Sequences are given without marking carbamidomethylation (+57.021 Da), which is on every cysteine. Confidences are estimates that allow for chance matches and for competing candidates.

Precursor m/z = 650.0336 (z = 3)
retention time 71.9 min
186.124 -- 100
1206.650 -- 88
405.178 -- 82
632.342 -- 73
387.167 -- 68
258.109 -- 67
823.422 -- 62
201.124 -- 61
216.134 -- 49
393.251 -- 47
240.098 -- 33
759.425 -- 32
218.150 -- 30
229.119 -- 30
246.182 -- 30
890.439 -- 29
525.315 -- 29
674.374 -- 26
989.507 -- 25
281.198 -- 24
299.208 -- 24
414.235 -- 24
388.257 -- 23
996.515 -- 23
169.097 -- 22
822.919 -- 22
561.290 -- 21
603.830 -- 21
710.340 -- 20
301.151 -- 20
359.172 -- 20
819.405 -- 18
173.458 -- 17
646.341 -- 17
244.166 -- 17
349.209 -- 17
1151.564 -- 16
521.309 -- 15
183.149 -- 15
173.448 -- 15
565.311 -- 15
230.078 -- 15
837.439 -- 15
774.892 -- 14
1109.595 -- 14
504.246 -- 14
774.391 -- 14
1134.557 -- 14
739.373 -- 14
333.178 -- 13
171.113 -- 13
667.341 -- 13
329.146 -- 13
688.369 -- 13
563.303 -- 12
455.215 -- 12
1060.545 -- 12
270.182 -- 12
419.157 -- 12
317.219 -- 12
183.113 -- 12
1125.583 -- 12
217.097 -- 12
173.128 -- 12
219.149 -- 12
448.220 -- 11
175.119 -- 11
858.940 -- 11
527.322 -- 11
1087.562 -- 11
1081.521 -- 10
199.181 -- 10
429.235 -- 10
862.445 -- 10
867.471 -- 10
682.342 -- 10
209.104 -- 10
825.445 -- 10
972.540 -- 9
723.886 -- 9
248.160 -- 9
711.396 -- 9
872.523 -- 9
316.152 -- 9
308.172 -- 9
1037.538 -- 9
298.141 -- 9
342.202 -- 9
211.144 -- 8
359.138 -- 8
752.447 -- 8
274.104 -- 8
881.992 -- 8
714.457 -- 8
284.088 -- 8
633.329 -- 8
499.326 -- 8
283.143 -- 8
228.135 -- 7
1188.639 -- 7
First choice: GKIDLSKPLEDNIHAVAK (99%)
Modified residues: none | Formula: C86H146N24O27 | Monoisotopic mass: 1947.0789 Da | Precursor mass error: +0.0 ppm | Explained intensity: 33% | Cleavages seen: 13 of 17 | Protein match: Fructose-1,6-bisphosphatase (glpX, D5RCD7) | Location: 141-158 | Species: Fusobacterium nucleatum | Precursor neutral mass: 1947.079 Da
Identified fragments: b2-NH3+ at 169.097, b2+ at 186.124, y2-NH3+ at 201.124, y2+ at 218.150, b3-H2O+ at 281.198, DLS-H2O internal at 298.141, b3+ at 299.208, HAV internal at 308.172, DLS internal at 316.152, y3+ at 317.219, IDL internal at 342.202, y4+ at 388.257, b4+ at 414.235, IDLS internal at 429.235, PLED internal at 455.215, a5+ at 499.326, y5+ at 525.315, b5+ at 527.322, y11++ at 603.830, PLEDNI internal at 682.342, y13++ at 711.396, y7+ at 752.447, y14-NH3++ at 759.425, y15++ at 825.445, y8+ at 867.471, y16++ at 881.992, y9+ at 996.515, y10+ at 1109.595, y11-H2O+ at 1188.639, y11+ at 1206.650

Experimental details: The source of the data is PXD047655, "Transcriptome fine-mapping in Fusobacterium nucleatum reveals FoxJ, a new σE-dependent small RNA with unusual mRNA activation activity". Sample source (organism): Fusobacterium nucleatum subsp. nucleatum ATCC 23726. Conditions of this sample: strain: ATCC 23726; material: cells; genome: NZ_CP028109.1. The protein sample was treated with trypsin for digestion. Instrument = Orbitrap Fusion; fragmentation = HCD.